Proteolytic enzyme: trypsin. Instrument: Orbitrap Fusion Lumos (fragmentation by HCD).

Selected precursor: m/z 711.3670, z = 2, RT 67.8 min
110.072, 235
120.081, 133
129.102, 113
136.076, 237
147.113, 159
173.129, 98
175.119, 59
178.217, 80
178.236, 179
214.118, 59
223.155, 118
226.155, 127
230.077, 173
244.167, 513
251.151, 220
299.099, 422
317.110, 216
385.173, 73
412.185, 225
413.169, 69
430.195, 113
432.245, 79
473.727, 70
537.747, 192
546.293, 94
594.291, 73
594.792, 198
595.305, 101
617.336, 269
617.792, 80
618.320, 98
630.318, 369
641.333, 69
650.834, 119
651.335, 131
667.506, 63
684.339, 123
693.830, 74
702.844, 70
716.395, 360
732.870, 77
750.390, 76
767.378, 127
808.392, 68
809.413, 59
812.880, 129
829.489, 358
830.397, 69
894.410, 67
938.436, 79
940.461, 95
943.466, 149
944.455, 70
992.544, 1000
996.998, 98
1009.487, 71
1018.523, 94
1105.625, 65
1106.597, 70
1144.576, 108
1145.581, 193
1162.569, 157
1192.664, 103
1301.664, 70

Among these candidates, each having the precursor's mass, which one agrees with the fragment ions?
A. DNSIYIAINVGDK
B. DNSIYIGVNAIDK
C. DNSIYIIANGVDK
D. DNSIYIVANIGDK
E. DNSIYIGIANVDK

The answer is D. Per candidate, the matched b and y ions number 9 for A, 9 for B, 9 for C, 12 for D and 10 for E.

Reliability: 0.99
Marked peaks:
| m/z | ion |
|---|---|
| 992.544 | y9 |
| 299.099 | b3-H2O |
| 716.395 | y7 |
| 829.489 | y8 |
| 617.336 | y6 |
| 136.076 | imm. Y |
| 412.185 | b4-H2O |
| 317.110 | b3 |
| 230.077 | b2 |
| 147.113 | y1 |
| 430.195 | b4 |
| 129.102 | y1-H2O |
| 1192.664 | y11 |
| 546.293 | y5 |
| 432.245 | y4 |
| 702.844 | p-NH3^2+ |
| 413.169 | b4-NH3 |
| 1105.625 | y10 |